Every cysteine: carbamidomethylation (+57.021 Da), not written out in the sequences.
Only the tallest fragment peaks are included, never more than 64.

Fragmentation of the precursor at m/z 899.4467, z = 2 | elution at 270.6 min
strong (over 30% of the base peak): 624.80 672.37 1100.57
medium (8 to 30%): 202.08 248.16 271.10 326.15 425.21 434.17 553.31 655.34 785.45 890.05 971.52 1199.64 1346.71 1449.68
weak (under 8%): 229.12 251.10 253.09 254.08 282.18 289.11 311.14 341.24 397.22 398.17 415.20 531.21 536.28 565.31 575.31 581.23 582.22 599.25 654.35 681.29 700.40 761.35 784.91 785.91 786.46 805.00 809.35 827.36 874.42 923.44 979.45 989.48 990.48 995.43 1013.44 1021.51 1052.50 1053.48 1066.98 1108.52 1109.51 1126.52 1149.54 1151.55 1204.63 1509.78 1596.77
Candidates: {"NSSYFVEWIPNNVKT": "firm"}
PTMs: none | Share of listed intensity explained: 63% | Cleavages seen: 10 of 14 | Precursor neutral mass: 1796.879 Da | Order not fixed by the main ion series: N1-S2, N11-V13, K14-T15
Peak identities: b2 (202.08), int VE (229.12), y2 (248.16), int SY (251.10), b3-H2O (271.10), b3 (289.11), int YF (311.14), int PNN (326.15), int SYF (398.17), int VEW (415.20), int PNNV (425.21), b4-H2O (434.17), y5 (575.31), b5-H2O (581.23), b5-NH3 (582.22), b5 (599.25), y6-H2O (654.35), y6-NH3 (655.34), y6 (672.37), b6-NH3 (681.29), y7 (785.45), b7-H2O (809.35), b7 (827.36), y8 (971.52), b8-H2O (995.43), b8 (1013.44), y9 (1100.57), b9-H2O (1108.52), b9 (1126.52), y10 (1199.64), y11 (1346.71), y12 (1509.78)

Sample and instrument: Derived from Homo sapiens. Experimental condition: material: cell lysate tryptic digest; method: 1D RP UHPLC-MS/MS, 480 min gradient. Fragmentation used: HCD.